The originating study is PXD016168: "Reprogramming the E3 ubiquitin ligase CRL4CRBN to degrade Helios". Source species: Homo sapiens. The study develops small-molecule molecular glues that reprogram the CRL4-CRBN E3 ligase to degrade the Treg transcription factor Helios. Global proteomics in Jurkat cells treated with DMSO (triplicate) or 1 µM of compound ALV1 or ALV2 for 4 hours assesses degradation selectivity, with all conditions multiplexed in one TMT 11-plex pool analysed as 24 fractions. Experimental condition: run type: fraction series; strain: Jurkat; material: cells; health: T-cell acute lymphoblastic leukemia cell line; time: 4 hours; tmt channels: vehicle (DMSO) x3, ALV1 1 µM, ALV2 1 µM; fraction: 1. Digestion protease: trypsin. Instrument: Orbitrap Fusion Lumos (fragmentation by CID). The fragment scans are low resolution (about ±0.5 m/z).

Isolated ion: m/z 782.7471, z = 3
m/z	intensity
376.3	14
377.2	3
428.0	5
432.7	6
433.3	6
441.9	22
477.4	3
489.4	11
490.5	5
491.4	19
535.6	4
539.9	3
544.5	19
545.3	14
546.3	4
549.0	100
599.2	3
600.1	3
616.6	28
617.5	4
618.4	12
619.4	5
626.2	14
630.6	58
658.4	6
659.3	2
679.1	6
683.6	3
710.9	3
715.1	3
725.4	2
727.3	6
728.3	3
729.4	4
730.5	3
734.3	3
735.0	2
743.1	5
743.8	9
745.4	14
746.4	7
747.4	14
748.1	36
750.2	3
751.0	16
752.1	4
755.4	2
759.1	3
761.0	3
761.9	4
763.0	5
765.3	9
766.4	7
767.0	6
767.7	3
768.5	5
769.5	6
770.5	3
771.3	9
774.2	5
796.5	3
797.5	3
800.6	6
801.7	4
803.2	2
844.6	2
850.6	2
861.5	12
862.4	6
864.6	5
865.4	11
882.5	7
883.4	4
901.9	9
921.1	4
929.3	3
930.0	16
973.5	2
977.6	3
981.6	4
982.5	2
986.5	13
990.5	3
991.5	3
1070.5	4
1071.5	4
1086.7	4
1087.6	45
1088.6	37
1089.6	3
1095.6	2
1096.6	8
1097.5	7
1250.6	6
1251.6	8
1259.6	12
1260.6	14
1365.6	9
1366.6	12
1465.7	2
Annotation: y1 376.3; y2 489.4; y3 618.4; y4 747.4; y5 861.5; y6 990.5; y7 1087.6; y7^2 544.5; y8 1250.6; y8^2 626.2; y9 1365.6; y13^2 901.9; b4 658.4; b5 745.4; b6 882.5; b6^2 441.9; b7 981.6; b7^2 491.4; b8 1096.6; b8^2 549.0; b9 1259.6; b9^2 630.6; b11^2 743.8; y4-H2O 729.4; y6-NH3 973.5; y7-NH3 1070.5; y1 M+1 377.2; y3 M+1 619.4; b4 M+1 659.3; b5 M+1 746.4; y5 M+1 862.4; b6 M+1 883.4; b7 M+1 982.5; y7-NH3 M+1 1071.5; y7 M+1 1088.6; b8 M+1 1097.5
Possible sequences:
1) [+229.1629]-SLDISHVDYPENEEIK[+229.1629] [high, 99%]
Modified residues: a TMT 6/10/11-plex tag on the N-terminus and a TMT 6/10/11-plex tag on K16
Matched intensity: 57%
Neutral mass: 2345.219 Da
Cleavage: one end was not made by the enzyme
Order not fixed by the main ion series: S1-D3